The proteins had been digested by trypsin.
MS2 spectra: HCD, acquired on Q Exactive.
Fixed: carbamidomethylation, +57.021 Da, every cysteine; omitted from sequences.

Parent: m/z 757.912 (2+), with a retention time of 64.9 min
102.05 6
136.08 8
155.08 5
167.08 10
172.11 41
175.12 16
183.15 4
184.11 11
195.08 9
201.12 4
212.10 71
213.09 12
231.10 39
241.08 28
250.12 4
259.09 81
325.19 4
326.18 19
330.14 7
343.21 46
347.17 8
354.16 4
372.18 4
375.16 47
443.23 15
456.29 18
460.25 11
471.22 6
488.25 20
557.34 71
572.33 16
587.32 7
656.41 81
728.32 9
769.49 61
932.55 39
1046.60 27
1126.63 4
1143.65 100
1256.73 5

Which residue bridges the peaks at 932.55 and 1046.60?
Gap 114.05: asparagine (N), residue mass 114.04.

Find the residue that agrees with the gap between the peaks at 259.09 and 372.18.
Gap of 113.09 observed, consistent with residue mass 113.08 for leucine or isoleucine (L/I).

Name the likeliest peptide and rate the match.
EELPNYLVTLPAR
How sure: 0.99

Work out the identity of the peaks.
175.12 y1; 343.21 y3; 456.29 y4; 557.34 y5; 656.41 y6; 769.49 y7; 932.55 y8; 1046.60 y9; 1143.65 y10; 572.33 y10(2+); 1256.73 y11; 259.09 b2; 372.18 b3; 326.18 y3-NH3; 1126.63 y10-NH3; 241.08 b2-H2O; 354.16 b3-H2O; 728.32 b6-H2O; 102.05 a1; 231.10 a2; 184.11 internal PN-CO; 201.12 internal VT; 212.10 internal PN; 325.19 internal LPN; 375.16 internal PNY; 488.25 internal LPNY; 587.32 internal PNYLV; 136.08 immonium Y

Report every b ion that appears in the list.
b2 and b3.

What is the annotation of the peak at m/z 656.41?
m/z 656.41 is identified as y6, representing the last 6 residues (VTLPAR), charge 1+.